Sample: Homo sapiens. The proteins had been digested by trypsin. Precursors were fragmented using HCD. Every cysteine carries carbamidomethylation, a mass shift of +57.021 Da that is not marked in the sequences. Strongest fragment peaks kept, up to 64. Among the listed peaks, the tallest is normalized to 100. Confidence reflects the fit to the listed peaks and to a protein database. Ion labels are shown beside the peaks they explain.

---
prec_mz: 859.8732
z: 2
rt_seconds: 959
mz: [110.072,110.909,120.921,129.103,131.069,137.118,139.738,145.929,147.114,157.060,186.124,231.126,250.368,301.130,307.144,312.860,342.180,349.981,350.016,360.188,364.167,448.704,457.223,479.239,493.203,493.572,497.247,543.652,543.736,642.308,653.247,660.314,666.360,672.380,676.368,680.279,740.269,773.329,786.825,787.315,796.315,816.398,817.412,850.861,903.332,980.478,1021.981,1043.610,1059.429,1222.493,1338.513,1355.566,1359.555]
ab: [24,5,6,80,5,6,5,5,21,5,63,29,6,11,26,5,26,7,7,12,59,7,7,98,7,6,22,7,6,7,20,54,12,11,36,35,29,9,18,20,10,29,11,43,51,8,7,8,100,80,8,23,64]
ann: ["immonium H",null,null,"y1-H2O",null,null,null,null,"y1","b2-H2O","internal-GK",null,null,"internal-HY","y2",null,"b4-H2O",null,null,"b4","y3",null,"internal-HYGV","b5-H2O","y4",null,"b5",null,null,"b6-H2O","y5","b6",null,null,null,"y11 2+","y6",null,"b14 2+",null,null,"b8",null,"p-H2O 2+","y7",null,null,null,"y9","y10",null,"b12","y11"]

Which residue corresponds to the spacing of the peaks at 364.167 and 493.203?
Between the peaks lies a gap of 129.036, matching glutamate (E), for which the residue mass is 129.043.

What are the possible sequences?
SSGKHYGVYSCEGCK (99%)